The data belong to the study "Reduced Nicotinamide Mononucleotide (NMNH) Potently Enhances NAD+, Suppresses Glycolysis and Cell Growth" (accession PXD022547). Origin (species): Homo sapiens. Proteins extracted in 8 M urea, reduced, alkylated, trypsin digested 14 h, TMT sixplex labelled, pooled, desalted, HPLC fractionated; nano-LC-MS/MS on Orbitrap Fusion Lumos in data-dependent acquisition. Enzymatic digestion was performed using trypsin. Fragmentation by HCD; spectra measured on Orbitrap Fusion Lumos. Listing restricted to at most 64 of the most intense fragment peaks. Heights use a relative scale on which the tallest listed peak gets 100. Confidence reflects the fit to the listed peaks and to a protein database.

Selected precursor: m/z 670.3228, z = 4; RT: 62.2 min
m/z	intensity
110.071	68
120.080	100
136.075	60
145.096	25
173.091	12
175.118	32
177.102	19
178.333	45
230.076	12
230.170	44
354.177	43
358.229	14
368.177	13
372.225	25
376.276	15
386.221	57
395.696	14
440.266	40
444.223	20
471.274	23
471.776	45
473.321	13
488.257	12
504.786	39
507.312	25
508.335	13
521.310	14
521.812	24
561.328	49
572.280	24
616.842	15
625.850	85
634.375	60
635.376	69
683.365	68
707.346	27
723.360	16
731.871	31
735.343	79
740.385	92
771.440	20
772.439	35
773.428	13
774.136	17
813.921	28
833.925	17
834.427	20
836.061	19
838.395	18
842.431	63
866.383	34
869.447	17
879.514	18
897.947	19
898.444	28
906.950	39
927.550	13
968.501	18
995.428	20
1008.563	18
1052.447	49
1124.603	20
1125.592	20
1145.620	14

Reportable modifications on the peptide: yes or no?
Yes. Present: a TMT 6/10/11-plex tag on K18.

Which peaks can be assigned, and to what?
* 175.118 = y1 +R
* 879.514 = y5
* 440.266 = y5^2
* 1008.563 = y6 +E
* 504.786 = y6^2
* 561.328 = y7^2 +L
* 625.850 = y8^2 +E
* 683.365 = y9^2 +D
* 740.385 = y10^2 +N
* 813.921 = y11^2 +F
* 842.431 = y12^2 +G
* 906.950 = y13^2 +E
* 836.061 = y18^3
* 173.091 = b2 +TA
* 444.223 = b4 +DR
* 572.280 = b5 +Q
* 735.343 = b6 +Y
* 368.177 = b6^2
* 866.383 = b7 +M
* 995.428 = b8 +E
* 1052.447 = b9 +G
* 616.842 = y8-H2O^2
* 731.871 = y10-NH3^2
* 833.925 = y12-NH3^2
* 897.947 = y13-H2O^2
* 898.444 = y13-NH3^2
* 145.096 = a2
* 707.346 = a6
* 230.076 = internal ND
* 634.375 = internal FK[TMT6plex]E
* 120.080 = imm F
* 136.075 = imm Y
* 230.170 = intact tag
* 834.427 = y12-NH3^2+i

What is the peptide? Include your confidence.
TADRQYMEGFNDELEAFK[TMT6plex]ER
Est. probability: 99%

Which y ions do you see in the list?
y1, y5, y6, y7, y8, y9, y10, y11, y12, y13 and y18.

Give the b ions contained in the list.
b2, b4, b5, b6, b7, b8 and b9.

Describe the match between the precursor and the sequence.
Error -0.9 ppm vs. calculated m/z 670.3234.

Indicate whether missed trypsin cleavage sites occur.
2 in total, after R4 and K18.